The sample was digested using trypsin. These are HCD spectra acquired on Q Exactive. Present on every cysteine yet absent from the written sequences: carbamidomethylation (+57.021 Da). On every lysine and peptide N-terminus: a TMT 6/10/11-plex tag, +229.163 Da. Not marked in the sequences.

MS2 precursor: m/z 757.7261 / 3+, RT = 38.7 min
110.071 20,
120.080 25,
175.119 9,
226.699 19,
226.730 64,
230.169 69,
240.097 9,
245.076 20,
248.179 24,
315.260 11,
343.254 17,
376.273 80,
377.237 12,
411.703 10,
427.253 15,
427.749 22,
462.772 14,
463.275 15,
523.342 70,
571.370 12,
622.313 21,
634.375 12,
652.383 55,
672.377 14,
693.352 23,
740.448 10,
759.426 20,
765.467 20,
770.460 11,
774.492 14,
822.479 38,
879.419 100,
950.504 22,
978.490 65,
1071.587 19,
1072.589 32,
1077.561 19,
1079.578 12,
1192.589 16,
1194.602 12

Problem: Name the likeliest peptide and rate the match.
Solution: FMNAEGVVDEQGLEFK - 0.99

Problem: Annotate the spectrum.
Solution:
ion	m/z
b6	879.419
y1	376.273
y2	523.342
intact tag	230.169
b7	978.490
y3	652.383
y5	822.479
immonium F	120.080
b4	693.352
a7	950.504
b3	622.313
int(DE)	245.076
y4	765.467
b8	1077.561
b9	1192.589
b1	377.237
y3-H2O	634.375
y7	1079.578
y8	1194.602

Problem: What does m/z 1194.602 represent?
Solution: Peak m/z 1194.602 -> y8: the last 8 residues (DEQGLEFK), charge 1+.

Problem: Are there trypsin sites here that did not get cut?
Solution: It has none.

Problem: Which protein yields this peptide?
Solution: Cytochrome P450 98A3 (CYP98A3, O22203), residues 191 to 206; it is shared, with other genes numbering 1.